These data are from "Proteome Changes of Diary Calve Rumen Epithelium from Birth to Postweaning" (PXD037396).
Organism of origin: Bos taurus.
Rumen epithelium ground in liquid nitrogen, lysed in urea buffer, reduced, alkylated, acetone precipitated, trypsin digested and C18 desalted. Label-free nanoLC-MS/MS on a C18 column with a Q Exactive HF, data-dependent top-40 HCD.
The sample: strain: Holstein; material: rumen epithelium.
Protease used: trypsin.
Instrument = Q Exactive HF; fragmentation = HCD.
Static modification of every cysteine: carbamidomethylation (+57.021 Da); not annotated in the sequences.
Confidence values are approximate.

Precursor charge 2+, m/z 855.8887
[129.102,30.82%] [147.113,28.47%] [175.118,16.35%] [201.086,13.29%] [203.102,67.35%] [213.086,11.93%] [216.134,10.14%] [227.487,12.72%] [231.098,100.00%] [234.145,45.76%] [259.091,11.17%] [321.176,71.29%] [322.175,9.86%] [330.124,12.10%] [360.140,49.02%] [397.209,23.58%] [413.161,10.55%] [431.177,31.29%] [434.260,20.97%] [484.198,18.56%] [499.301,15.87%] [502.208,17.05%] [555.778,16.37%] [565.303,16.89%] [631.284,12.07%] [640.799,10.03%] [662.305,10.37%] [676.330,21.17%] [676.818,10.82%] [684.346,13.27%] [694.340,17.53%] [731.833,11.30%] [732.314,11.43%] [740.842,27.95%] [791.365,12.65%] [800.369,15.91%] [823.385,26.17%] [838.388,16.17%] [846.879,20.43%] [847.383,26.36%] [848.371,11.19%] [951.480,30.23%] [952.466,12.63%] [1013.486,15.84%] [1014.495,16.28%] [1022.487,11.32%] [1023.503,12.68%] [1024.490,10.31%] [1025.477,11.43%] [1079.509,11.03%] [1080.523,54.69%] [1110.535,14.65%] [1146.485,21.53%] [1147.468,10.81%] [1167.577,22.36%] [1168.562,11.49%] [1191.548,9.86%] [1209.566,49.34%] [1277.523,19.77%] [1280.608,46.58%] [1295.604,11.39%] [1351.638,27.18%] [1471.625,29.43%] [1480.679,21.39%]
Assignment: TEEAAEEKEEMISSK
ID confidence: 0.99
Monoisotopic mass: 1709.7666 Da
Bond coverage: 13 of 14
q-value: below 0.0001
From protein: Nucleolar RNA helicase 2 (DDX21, A4FV23)
Position in protein: 41-55
Organism: Bos taurus
Measured neutral mass: 1709.763 Da
Fragment ions: 231.10 is b2, 321.18 is y3, 203.10 is a2, 1080.52 is y9, 1209.57 is y10, 360.14 is b3, 1280.61 is y11, 234.15 is y2, 431.18 is b4, 129.10 is y1-H2O, 951.48 is y8, 147.11 is y1, 740.84 is y13^2+, 1351.64 is y12, 847.38 is precursor-NH3^2+, 823.39 is y7, 1146.49 is b10, 1480.68 is y13, 676.33 is y12^2+, 434.26 is y4, 846.88 is precursor-H2O^2+, 1277.52 is b11, 484.20 is b5-H2O, 694.34 is y6, 502.21 is b5, 565.30 is y5, 201.09 is int(EA), 213.09 is b2-H2O, 731.83 is y13-H2O^2+, 259.09 is int(EE), 413.16 is b4-H2O, 216.13 is y2-H2O, 640.80 is y11^2+, 1191.55 is y10-H2O